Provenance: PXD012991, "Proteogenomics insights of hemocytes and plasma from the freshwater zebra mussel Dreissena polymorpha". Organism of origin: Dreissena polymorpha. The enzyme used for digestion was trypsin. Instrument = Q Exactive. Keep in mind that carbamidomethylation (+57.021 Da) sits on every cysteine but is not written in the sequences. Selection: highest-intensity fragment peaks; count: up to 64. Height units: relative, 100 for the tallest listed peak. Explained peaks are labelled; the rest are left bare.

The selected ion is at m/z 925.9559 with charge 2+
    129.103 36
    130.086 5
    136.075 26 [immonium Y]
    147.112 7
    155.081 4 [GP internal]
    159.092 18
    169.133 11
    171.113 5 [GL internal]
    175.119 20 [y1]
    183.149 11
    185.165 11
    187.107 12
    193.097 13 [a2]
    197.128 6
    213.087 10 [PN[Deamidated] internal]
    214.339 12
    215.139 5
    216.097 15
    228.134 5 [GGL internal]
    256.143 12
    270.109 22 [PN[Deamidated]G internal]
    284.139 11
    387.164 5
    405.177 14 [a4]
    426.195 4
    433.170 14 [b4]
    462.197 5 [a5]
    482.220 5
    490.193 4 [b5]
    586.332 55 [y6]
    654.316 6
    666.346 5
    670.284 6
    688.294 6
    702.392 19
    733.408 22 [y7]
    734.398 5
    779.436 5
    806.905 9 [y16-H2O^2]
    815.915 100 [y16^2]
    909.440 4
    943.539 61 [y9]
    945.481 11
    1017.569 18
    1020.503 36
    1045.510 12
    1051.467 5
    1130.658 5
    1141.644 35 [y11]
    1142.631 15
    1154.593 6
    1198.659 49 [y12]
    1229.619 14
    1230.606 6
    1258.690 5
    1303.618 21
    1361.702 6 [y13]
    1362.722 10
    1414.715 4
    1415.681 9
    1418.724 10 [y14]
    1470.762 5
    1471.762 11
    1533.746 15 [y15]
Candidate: GYPN[Deamidated]GYGPTPLFPGGLSR
Estimated probability: 0.99
Calculated mass: 1849.8999 Da; Share of listed intensity explained: 54%; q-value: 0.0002; Neutral mass: 1849.897 Da; Order not shown by the fragments: G1-Y2, P8-T9, P10-L11, P13-S17